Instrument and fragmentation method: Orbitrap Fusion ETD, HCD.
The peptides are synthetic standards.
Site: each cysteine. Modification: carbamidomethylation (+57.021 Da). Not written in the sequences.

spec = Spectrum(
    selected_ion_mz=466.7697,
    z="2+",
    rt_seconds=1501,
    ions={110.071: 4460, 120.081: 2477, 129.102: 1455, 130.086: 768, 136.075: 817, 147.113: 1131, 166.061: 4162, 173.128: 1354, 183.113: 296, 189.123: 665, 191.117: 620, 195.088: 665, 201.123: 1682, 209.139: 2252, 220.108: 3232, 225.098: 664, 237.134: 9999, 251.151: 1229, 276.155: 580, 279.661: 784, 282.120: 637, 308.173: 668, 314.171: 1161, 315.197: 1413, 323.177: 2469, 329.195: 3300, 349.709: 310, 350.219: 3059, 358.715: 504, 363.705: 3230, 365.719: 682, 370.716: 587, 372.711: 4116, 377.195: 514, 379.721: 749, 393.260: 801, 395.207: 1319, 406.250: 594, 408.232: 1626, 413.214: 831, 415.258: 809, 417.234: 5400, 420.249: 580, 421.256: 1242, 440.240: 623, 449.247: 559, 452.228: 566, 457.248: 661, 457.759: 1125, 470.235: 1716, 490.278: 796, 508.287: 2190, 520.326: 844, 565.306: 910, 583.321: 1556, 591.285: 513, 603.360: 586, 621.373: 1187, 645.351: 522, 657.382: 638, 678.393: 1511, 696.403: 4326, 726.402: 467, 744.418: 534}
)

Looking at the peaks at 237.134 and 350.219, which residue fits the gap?
Observed 113.085, residue mass 113.084, matched to leucine or isoleucine (L/I).

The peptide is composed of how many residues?
Residue count: 9.

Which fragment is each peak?
y2 +LG 189.123 | y3 +S 276.155 | y4 +H 413.214 | y5 +G 470.235 | y6 +I 583.321 | y7 +L 696.403 | y8^2 +H 417.234 | b2 +VH 237.134 | b3 +L 350.219 | b5 +IG 520.326 | b6 +H 657.382 | b6^2 329.195 | b7 +S 744.418 | b7^2 372.711 | y4-H2O 395.207 | y5-H2O 452.228 | y6-H2O 565.306 | y7-H2O 678.393 | y8-H2O^2 408.232 | b7-H2O 726.402 | b7-H2O^2 363.705 | b8-H2O^2 420.249 | a2 209.139 | precursor-H2O^2 457.759 | internal SL-CO 173.128 | internal SL-H2O 183.113 | internal GH 195.088 | internal SL 201.123 | internal HS 225.098 | internal HL 251.151 | internal GHS 282.120 | internal IGH 308.173 | internal HLIG 421.256 | imm(H) 110.071

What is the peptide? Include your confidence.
{"VHLIGHSLG": "99%"}

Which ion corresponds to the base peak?
The ion observed at m/z 237.134 is b2. It represents the first 2 residues (VH), charge 1+.

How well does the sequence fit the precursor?
Error in ppm: +1.0 (calculated m/z 466.7693).